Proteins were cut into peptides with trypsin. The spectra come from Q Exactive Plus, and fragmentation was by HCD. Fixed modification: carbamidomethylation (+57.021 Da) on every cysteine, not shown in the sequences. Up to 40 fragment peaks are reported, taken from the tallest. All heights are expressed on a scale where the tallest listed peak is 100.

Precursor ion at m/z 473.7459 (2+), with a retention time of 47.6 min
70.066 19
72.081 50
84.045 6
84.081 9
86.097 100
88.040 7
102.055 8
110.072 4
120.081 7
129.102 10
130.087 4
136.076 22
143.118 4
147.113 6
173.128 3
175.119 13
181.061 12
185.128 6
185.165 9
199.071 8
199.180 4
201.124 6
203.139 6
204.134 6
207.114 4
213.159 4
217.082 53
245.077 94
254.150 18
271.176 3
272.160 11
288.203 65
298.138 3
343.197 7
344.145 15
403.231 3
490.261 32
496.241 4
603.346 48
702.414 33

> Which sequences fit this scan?
DEVISDLR [confident]

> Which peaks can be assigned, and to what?
* 86.097 = imm L/I
* 245.077 = b2
* 288.203 = y2
* 217.082 = a2
* 72.081 = imm V
* 603.346 = y5
* 702.414 = y6
* 490.261 = y4
* 344.145 = b3
* 175.119 = y1
* 185.165 = internal VI-CO
* 102.055 = imm E
* 88.040 = a1
* 343.197 = y6-NH3(2+)
* 201.124 = internal IS
* 84.045 = imm E-H2O
* 213.159 = internal VI
* 271.176 = y2-NH3
* 403.231 = y3
* 173.128 = internal IS-CO

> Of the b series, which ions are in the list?
b2 and b3.